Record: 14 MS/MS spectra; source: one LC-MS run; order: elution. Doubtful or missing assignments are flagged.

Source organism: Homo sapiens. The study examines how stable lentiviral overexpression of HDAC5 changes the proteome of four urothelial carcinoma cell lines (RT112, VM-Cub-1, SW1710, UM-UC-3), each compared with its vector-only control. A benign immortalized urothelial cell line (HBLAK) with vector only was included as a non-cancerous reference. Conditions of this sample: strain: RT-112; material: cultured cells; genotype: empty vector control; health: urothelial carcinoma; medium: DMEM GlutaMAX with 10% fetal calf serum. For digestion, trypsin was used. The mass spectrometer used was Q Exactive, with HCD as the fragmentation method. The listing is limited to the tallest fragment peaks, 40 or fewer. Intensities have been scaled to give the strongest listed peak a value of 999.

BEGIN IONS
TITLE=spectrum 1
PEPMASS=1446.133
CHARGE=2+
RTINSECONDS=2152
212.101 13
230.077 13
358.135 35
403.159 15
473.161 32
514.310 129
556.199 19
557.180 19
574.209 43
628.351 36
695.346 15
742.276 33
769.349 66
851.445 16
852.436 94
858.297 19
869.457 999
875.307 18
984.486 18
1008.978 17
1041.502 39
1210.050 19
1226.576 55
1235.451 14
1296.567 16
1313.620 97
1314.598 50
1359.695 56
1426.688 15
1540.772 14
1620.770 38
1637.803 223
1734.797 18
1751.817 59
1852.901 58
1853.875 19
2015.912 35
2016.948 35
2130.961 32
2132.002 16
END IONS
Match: NDQDTWDYTN(deam)PNLSGQGDPGSNPNKR, probability 45% or NDQDTWDYTNPNLSGQGDPGSNPNKR isolated at M+1, probability 25%
Either deamidation, or the instrument picked a heavier isotope.
Precursor neutral mass: 2890.251 Da
Annotation for the leading candidate: 869.457 is y8; 1637.803 is y16; 514.310 is y4; 1313.620 is y13; 852.436 is y8-NH3; 1226.576 is y12; 574.209 is b5; 1041.502 is y10; 1620.770 is y16-NH3; 628.351 is y5; 2016.948 is y19; 358.135 is b3; 742.276 is b6-H2O; 473.161 is b4; 556.199 is b5-H2O; 1853.875 is y18; 1210.050 is y22++; 557.180 is b5-NH3; 858.297 is b7-NH3; 875.307 is b7; 1734.797 is y17-H2O; 984.486 is y9; 1008.978 is y19++; 851.445 is y8-H2O; 2132.002 is y20; 403.159 is internal DTW; 1426.688 is y14; 1540.772 is y15; 230.077 is b2; 212.101 is internal PN

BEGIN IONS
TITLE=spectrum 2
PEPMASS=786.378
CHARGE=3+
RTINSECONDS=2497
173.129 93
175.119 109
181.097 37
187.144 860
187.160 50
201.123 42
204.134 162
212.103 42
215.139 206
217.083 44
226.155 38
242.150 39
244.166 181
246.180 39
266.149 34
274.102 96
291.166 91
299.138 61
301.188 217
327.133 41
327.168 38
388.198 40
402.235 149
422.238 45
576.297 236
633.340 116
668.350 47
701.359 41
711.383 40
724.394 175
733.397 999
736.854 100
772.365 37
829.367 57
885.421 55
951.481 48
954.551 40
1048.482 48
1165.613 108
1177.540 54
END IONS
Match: TLTDGVLDINHEQENTPSTSGK isolated at M+1, probability 45% or TLTDGVLDIN(deam)HEQENTPSTSGK, probability 35%
Either deamidation, or the instrument picked a heavier isotope.
Precursor neutral mass: 2356.112 Da (M+1 peak)
Annotation for the leading candidate: 187.144 is a2; 576.297 is y6; 215.139 is b2; 204.134 is y2; 274.102 is internal TDG; 291.166 is y3; 885.421 is y16++; 1177.540 is y11; 1048.482 is y10

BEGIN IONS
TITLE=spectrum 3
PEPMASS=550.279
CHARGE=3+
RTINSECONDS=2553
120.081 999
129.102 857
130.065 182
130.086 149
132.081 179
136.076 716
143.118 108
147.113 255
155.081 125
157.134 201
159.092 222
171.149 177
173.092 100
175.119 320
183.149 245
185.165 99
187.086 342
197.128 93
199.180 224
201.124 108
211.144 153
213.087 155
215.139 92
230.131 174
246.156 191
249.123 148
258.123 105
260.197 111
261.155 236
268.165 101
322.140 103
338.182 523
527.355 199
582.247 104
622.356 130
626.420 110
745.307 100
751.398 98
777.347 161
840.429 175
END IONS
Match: LPLKDSFTYEDYR isolated at M+2, probability 70%
Precursor neutral mass: 1647.815 Da (M+2 peak)
Annotation: 120.081 is imm(F); 136.076 is imm(Y); 338.182 is y2; 175.119 is y1; 183.149 is a2; 211.144 is b2; 582.247 is y4; 745.307 is y5

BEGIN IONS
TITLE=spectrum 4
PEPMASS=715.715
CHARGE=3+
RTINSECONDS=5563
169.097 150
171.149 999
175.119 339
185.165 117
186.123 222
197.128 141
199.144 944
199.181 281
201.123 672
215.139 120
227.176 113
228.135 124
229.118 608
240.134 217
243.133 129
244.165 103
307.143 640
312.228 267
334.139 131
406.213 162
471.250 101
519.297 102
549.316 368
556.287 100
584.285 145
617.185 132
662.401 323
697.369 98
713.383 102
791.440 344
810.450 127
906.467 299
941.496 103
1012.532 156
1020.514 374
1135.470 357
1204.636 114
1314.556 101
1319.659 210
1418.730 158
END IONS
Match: VELEAK(cam)VDALNDEINFLR, probability 50% or VELE(cam)AKVDALNDEINFLR, probability 15%
Positional isomers that this scan does not fully resolve.
Precursor neutral mass: 2144.123 Da
Annotation for the leading candidate: 201.123 is a2; 229.118 is b2; 1020.514 is y8; 549.316 is y4; 791.440 is y6; 175.119 is y1; 662.401 is y5; 906.467 is y7; 1319.659 is y11; 1418.730 is y12; 1012.532 is b9; 243.133 is internal EL; 228.135 is internal LN; 215.139 is internal EL-CO; 1204.636 is y10; 941.496 is b8; 471.250 is b4

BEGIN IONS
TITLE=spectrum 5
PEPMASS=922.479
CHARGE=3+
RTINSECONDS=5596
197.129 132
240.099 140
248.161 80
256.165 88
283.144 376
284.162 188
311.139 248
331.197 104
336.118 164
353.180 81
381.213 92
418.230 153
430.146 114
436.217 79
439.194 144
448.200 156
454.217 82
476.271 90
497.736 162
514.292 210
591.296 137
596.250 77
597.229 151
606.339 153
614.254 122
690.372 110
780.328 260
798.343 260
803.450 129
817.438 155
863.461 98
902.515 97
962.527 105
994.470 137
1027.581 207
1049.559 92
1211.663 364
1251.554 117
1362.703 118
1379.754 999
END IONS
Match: no confident match
Precursor neutral mass: 2764.415 Da

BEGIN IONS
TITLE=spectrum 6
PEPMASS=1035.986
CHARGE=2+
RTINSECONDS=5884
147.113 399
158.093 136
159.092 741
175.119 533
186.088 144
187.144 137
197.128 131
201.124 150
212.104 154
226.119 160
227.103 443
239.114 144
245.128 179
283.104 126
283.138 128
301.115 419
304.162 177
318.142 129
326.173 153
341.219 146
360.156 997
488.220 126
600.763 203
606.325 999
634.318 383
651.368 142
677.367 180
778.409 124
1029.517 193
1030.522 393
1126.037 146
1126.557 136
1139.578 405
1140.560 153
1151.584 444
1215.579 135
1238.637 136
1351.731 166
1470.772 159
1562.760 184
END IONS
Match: (cam)-GADC(cam)C(cam)VLVFDVTAPNTFK, probability 60%
Precursor neutral mass: 2069.957 Da
Annotation: 606.325 is y5; 301.115 is b3; 1139.578 is y10; 147.113 is y1; 677.367 is y6; 1351.731 is y12; 186.088 is b2; 1238.637 is y11; 158.093 is a2; 283.104 is b3-H2O; 778.409 is y7

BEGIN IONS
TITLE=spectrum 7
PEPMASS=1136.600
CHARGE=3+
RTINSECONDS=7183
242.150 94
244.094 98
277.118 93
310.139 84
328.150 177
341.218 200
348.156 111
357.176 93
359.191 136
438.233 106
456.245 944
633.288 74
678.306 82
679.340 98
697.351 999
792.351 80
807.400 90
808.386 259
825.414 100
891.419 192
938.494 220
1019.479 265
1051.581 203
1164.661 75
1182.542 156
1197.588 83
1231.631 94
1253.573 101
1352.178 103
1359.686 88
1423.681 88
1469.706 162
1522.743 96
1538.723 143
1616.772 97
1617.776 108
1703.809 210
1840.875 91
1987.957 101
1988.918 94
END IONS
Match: LQDPDSDQPLN(deam)SLDVKPLRKPRIPMETFR isolated at M+1, probability 25% or LQDPDSDQPLNSLDVKPLRKPRIPMETFR isolated at M+2, probability 15% or LQDPDSDQ(deam)PLNSLDVKPLRKPRIPMETFR isolated at M+1, probability 5%
Either deamidation, or the instrument picked a heavier isotope.
Precursor neutral mass: 3406.778 Da (M+1 peak)
Annotation for the leading candidate: 438.233 is y7-H2O++; 242.150 is b2; 357.176 is b3

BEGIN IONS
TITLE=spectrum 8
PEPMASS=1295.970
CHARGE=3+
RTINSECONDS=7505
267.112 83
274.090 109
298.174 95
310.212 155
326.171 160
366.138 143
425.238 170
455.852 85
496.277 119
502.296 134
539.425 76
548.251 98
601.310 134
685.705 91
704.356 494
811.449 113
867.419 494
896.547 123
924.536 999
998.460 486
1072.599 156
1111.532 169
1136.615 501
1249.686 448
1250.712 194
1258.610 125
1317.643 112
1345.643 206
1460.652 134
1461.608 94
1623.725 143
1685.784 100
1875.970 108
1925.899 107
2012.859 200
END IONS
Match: RPM(ox)SIPIIPDIPIVDAQSGEDYDSFLMYSDDVLR isolated at M+2, probability 85%
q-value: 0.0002
Precursor neutral mass: 3884.888 Da (M+2 peak)
Annotation: 924.536 is b8; 1136.615 is b10; 704.356 is y6; 867.419 is y7; 998.460 is y8; 1249.686 is b11; 1345.643 is y11; 425.238 is internal PIVD; 1111.532 is y9; 326.171 is internal IPD; 310.212 is internal PIV; 1623.725 is y13; 1460.652 is y12; 601.310 is b5; 502.296 is y4; 1258.610 is y10; 496.277 is internal PIVDA; 811.449 is b7; 298.174 is internal SIP

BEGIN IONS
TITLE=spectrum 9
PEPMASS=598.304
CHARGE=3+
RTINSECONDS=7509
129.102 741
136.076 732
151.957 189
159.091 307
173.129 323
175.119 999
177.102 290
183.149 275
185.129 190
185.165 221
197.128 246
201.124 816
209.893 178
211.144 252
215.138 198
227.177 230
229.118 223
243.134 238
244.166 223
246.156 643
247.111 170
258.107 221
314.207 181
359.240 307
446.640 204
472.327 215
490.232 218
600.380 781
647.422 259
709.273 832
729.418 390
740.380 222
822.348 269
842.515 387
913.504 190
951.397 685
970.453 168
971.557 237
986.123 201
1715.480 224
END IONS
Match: M(ox)FE(-h2o)TMAIEIEQLLAR, probability 35% or MFE(-h2o)TM(ox)AIEIEQLLAR, probability 25% or M(ox)FET(-h2o)MAIEIEQLLAR, probability 25%
Positional isomers that this scan does not fully resolve.
Precursor neutral mass: 1791.890 Da
Annotation for the leading candidate: 175.119 is y1; 709.273 is b6; 600.380 is y5; 951.397 is b8; 246.156 is y2; 729.418 is y6; 842.515 is y7; 359.240 is y3; 822.348 is b7; 243.134 is internal IE; 971.557 is y8; 227.177 is internal LL; 258.107 is internal EQ; 472.327 is y4; 215.138 is internal IE-CO; 185.129 is internal AI

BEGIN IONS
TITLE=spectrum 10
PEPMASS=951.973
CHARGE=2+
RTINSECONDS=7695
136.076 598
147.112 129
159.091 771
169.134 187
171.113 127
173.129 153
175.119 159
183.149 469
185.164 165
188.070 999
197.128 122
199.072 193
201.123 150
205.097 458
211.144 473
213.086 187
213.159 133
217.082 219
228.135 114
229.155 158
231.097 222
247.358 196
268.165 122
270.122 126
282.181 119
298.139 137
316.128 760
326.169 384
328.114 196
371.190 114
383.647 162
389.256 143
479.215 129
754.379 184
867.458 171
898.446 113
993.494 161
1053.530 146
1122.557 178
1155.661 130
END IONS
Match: KFISDYLWSLVDTEW isolated at M+1, probability 90%
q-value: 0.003
Precursor neutral mass: 1901.931 Da (M+1 peak)
Annotation: 159.091 is imm(W); 316.128 is y2-H2O; 136.076 is imm(Y); 205.097 is y1; 754.379 is b6; 1122.557 is b9-H2O; 867.458 is b7; 1053.530 is b8; 389.256 is b3; 479.215 is internal ISDY

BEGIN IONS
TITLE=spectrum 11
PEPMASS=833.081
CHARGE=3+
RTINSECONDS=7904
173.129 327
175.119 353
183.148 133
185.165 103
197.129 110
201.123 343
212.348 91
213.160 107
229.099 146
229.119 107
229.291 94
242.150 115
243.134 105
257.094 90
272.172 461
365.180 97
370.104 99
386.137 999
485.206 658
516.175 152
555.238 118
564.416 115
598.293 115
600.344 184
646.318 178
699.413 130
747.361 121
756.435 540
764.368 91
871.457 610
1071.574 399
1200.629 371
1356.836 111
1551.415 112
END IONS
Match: C(pyrocam)LEVLQASDNAIESLDGVTNLPR, probability 75%
Precursor neutral mass: 2496.221 Da
Annotation: 386.137 is b3; 485.206 is b4; 871.457 is y8; 756.435 is y7; 272.172 is y2; 1071.574 is y10; 1200.629 is y11; 175.119 is y1; 201.123 is internal SL; 173.129 is internal SL-CO; 600.344 is y5; 229.099 is a2; 699.413 is y6; 242.150 is internal LQ; 598.293 is b5; 213.160 is internal VL; 229.119 is internal EV; 243.134 is internal LE; 185.165 is internal VL-CO; 257.094 is b2

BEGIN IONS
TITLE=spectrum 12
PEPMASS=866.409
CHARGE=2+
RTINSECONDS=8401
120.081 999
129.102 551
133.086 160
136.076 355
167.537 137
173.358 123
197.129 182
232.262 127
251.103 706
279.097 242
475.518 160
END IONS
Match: no reliable match
Precursor neutral mass: 1730.803 Da

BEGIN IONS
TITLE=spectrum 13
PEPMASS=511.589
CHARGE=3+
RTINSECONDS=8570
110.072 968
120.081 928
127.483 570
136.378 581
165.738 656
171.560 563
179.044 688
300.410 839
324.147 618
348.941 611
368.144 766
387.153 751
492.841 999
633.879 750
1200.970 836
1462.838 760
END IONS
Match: unassigned
Precursor neutral mass: 1531.745 Da

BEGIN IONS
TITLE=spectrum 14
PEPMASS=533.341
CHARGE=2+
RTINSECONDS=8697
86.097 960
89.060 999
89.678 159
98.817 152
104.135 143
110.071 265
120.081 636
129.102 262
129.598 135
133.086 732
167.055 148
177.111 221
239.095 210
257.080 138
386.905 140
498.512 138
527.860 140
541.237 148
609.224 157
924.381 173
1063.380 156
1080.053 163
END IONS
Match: KRQIAAIHK isolated at M+1, probability 60%
Precursor neutral mass: 1064.667 Da (M+1 peak)
Annotation: 86.097 is imm(L/I); 110.071 is imm(H); 129.102 is y1-H2O